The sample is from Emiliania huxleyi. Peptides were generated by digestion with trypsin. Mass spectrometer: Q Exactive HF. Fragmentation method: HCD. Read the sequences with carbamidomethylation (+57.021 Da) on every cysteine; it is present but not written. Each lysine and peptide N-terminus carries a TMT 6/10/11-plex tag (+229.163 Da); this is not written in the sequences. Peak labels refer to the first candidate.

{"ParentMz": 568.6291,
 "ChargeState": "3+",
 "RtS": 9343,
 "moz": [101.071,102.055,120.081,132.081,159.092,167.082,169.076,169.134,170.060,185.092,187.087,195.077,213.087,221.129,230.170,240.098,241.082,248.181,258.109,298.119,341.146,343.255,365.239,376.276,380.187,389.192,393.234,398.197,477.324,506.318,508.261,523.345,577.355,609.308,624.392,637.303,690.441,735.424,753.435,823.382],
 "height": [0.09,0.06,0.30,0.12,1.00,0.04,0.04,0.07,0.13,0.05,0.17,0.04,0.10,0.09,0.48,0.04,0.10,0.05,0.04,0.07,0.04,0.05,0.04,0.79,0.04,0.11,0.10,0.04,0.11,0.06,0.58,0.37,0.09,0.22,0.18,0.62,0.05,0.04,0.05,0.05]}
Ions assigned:
101.071	imm. Q
102.055	imm. E
120.081	imm. F
159.092	imm. W
230.170	intact tag
240.098	internal-QE-H2O
258.109	internal-QE
365.239	a1
376.276	y1
393.234	b1
506.318	y2-NH3
508.261	b2
523.345	y2
609.308	a3
624.392	y3
637.303	b3
735.424	y4-H2O
753.435	y4
823.382	b4
Matches:
- YDEWQETFK, probability 99%
Modifications: only the fixed ones; Chemical formula: C74[13C]8H116N14[15N]2O23; Mass error: +2.7 ppm; Share of listed intensity explained: 76%; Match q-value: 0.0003; Measured neutral mass: 1702.865 Da; Order not fixed by the main ion series: none